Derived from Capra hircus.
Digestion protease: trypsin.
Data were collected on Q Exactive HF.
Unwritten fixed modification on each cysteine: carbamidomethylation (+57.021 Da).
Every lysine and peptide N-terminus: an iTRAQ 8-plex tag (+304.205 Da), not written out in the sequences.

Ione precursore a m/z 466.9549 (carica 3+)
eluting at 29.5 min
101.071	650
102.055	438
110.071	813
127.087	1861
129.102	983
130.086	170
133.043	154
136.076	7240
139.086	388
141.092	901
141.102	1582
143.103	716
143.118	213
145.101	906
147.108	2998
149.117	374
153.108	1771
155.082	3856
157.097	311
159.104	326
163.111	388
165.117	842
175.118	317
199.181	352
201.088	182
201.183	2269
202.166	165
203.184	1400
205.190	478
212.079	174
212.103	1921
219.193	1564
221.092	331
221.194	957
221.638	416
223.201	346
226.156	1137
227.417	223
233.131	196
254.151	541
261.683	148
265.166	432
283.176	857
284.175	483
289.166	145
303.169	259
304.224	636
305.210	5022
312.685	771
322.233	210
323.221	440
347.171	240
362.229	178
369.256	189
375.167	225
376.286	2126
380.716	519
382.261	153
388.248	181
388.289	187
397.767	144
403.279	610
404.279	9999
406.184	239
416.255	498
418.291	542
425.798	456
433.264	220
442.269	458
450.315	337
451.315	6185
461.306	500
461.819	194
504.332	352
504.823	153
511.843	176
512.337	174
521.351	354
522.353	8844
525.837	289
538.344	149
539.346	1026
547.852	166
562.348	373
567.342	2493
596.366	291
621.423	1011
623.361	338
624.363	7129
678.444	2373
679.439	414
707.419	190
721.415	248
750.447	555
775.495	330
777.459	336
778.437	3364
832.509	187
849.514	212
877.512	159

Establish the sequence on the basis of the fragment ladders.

Converting the precursor at m/z 466.9549 (3+) to neutral mass gives 1397.843 Da.

y ladder from the C-terminus, baseline water + proton = 19.018:
y1 451.315: +432.297 = K(+304.21)
y2 522.353: +71.038 = A
y3 621.423: +99.070 = V
y4 678.444: +57.021 = G
y5 775.495: +97.051 = P
y6 832.509: +57.014 = G
Difference between MH+ and the last y ion: 566.34 = a mass that would fit V + Y, after taking off the terminal +304.21

b series, reading in from the N-terminus, initial value a proton (1.007):
b1 404.279: +403.272 = V with the terminal +304.21
b2 567.342: +163.063 = Y
b3 624.363: +57.021 = G
b4 721.415: +97.052 = P
b5 778.437: +57.022 = G
b6 877.512: +99.075 = V
From the last b ion to the whole peptide (MH+ - H2O): 503.33 = a mass that would fit A + K(+304.21)

Sequence matched: VYGPGVAK (theoretical mass 1397.849 Da).

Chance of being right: 0.99
Peaks accounted for:
451.315 y1
522.353 y2
261.683 y2++
621.423 y3
678.444 y4
775.495 y5
388.248 y5++
832.509 y6
404.279 b1
567.342 b2
624.363 b3
721.415 b4
778.437 b5
877.512 b6
376.286 a1
539.346 a2
596.366 a3
750.447 a5
849.514 a6
127.087 int(GP-CO)
129.102 int(GV-CO)
155.082 int(GP)
157.097 int(GV)
212.103 int(GPG)
221.092 int(YG)
254.151 int(PGV)
375.167 int(YGPG)
136.076 Imm-Y
305.210 tag ion